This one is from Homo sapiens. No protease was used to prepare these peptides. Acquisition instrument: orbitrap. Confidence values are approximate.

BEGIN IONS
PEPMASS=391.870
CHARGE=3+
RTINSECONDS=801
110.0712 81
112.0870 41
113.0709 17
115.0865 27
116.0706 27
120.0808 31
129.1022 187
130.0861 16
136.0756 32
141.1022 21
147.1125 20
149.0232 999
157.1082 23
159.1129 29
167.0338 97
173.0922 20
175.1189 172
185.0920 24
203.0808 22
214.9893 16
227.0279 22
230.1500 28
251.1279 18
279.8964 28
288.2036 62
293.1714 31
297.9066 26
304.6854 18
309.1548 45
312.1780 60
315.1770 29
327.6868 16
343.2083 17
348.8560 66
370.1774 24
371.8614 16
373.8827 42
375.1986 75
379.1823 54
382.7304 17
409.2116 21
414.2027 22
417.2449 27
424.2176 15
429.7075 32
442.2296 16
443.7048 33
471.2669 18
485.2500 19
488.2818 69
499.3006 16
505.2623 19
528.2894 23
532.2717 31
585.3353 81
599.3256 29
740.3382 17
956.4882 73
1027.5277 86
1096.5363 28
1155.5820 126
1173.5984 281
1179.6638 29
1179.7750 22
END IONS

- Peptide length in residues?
  The peptide is 9 residues long.

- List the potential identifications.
  EARERDEIR
Estimated probability: 99%

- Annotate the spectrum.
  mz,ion
112.0870,immonium R-NH3
157.1082,y1-H2O
173.0922,a2
175.1189,y1
288.2036,y2
348.8560,y8+++
370.1774,b6-H2O++
379.1823,b6++
409.2116,y6++
417.2449,y3
443.7048,b7++
532.2717,y4
740.3382,b6-NH3
956.4882,y7-NH3
1027.5277,y8-NH3
1173.5984,precursor